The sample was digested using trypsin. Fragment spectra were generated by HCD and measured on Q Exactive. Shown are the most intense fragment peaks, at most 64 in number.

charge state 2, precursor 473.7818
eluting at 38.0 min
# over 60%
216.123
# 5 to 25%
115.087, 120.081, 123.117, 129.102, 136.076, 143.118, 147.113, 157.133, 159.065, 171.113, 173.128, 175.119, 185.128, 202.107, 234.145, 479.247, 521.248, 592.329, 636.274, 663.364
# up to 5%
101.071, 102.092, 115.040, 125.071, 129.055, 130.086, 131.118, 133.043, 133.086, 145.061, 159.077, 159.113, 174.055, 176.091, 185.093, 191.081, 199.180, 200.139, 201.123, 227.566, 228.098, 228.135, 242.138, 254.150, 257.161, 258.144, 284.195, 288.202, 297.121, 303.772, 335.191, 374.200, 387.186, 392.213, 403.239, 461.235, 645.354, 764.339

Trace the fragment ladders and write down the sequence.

The precursor, m/z 473.7818 with charge state 2+, has neutral mass 945.549 Da.

The y ions, taken from the C-terminus, build up from water plus a proton (19.018):
y1 147.113: +128.095 = K
y2 234.145: +87.032 = S
y3 335.191: +101.046 = T
y4 392.213: +57.022 = G
y5 479.247: +87.034 = S
y6 592.329: +113.082 = L/I
y7 663.364: +71.035 = A
Last y -> MH+ (whole peptide): 283.19 = a stretch that the mass alone does not identify

Starting from a proton (1.007), the b series reads from the N-terminus:
b2 171.113: +170.106 = tentatively A + V, or G + L/I, order unknown
b3 284.195: +113.082 = L/I

Together the steps give [170.106 Da]LALSGTSK, with each open stretch written as its mass. Any L could be I.

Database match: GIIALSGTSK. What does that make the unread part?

GI weighs 170.106, for the gap of 170.106.
Its calculated mass is 945.549 Da, and the precursor gives 945.549.

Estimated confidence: almost certain, 99%
Fragment ions: 129.102 (y1-18), 130.086 (y1-17), 143.118 (a2), 147.113 (y1), 171.113 (b2), 234.145 (y2), 258.144 (int(LSG)), 284.195 (b3), 335.191 (y3), 374.200 (y4-18), 392.213 (y4), 461.235 (y5-18), 479.247 (y5), 592.329 (y6), 645.354 (y7-18), 663.364 (y7)